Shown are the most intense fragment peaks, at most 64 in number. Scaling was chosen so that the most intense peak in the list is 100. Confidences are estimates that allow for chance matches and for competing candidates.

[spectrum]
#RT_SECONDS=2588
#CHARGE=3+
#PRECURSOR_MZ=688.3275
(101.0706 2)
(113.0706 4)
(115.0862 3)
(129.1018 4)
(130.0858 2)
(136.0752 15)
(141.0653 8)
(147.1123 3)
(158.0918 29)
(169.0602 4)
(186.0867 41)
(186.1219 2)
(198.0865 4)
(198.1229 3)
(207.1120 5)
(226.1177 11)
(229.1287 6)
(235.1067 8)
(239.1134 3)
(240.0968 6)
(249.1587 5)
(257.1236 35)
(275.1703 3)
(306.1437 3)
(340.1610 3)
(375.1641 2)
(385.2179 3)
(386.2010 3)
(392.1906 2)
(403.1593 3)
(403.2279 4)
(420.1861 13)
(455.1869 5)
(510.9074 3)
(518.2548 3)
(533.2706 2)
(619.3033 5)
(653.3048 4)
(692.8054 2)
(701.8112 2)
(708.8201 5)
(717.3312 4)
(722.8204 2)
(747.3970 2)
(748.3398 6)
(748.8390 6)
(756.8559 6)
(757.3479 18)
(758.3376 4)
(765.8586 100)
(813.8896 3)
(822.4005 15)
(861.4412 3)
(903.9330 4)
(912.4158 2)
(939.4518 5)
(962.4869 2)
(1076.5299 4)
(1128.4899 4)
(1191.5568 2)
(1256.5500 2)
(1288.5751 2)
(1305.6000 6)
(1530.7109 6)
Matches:
#1 NAAYIPQNDNTNKTDQQK: firm, 99%
Mods: none
Molecular formula: C85H135N27O33
Precursor error: -5.3 ppm
Share of listed intensity explained: 88%
Bonds covered: 16 of 17
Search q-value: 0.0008
Measured neutral mass: 2061.961 Da
Interpreted peaks: 101.0706 [Q immonium] | 129.1018 [y(1)-H2O] | 130.0858 [y(1)-NH3] | 136.0752 [Y immonium] | 147.1123 [y(1)] | 158.0918 [a(2)] | 169.0602 [b(2)-NH3] | 186.0867 [b(2)] | 198.1229 [int. PQ-CO] | 207.1120 [int. AY-CO] | 226.1177 [int. PQ] | 229.1287 [a(3)] | 235.1067 [int. AY] | 239.1134 [b(3)-H2O] | 240.0968 [b(3)-NH3] | 257.1236 [b(3)] | 275.1703 [y(2)] | 306.1437 [int. AAY] | 340.1610 [int. PQN] | 385.2179 [y(3)-H2O] | 386.2010 [y(3)-NH3] | 392.1906 [a(4)] | 403.1593 [b(4)-NH3] | 403.2279 [y(3)] | 420.1861 [b(4)] | 455.1869 [int. PQND] | 518.2548 [y(4)] | 533.2706 [b(5)] | 619.3033 [y(5)] | 653.3048 [y(11)^2] | 708.8201 [y(12)-NH3^2] | 717.3312 [y(12)^2] | 747.3970 [y(6)] | 756.8559 [y(13)-H2O^2] | 757.3479 [y(13)-NH3^2] | 765.8586 [y(13)^2] | 813.8896 [y(14)-NH3^2] | 822.4005 [y(14)^2] | 861.4412 [y(7)] | 903.9330 [y(15)^2] | 939.4518 [y(16)^2] | 962.4869 [y(8)] | 1076.5299 [y(9)] | 1191.5568 [y(10)] | 1288.5751 [y(11)-NH3] | 1305.6000 [y(11)] | 1530.7109 [y(13)]

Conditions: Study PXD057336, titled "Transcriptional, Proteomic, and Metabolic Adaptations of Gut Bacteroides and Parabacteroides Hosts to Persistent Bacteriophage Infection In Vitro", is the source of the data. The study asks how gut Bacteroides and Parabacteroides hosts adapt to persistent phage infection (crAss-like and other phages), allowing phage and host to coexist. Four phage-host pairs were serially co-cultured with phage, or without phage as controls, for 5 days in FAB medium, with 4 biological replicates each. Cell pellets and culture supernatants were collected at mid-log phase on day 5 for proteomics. Protease used: trypsin. The mass spectrometer used was Orbitrap Exploris 480, with HCD as the fragmentation method.